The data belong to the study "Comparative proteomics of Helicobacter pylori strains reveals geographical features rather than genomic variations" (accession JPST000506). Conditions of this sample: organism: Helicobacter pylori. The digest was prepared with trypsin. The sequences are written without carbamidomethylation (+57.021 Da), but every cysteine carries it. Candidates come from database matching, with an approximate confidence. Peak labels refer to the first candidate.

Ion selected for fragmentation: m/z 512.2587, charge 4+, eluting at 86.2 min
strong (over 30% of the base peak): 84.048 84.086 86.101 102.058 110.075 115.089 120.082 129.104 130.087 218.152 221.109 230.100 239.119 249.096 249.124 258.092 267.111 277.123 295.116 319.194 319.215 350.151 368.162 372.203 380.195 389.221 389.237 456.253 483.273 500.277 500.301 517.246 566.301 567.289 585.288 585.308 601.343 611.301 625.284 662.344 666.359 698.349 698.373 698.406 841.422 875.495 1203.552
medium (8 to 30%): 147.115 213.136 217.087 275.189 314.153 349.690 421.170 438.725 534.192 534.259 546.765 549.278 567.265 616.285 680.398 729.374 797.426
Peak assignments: 372.20: b3, 120.08: Imm-F, 500.30: b4, 319.19: y3, 129.10: y1-H2O, 456.25: y4, 625.28: b10 2+, 483.27: b4-NH3, 585.31: y5, 517.25: b8 2+, 567.29: y5-H2O, 698.37: y6, 130.09: y1-NH3, 218.15: y2, 380.20: internal-LEH, 349.69: y6 2+, 147.12: y1, 616.29: b10-H2O 2+
Proposed sequence: RTNKPCFESEVLEHTAK (leaning); else RTNKPCFESEVLEHATK (doubtful)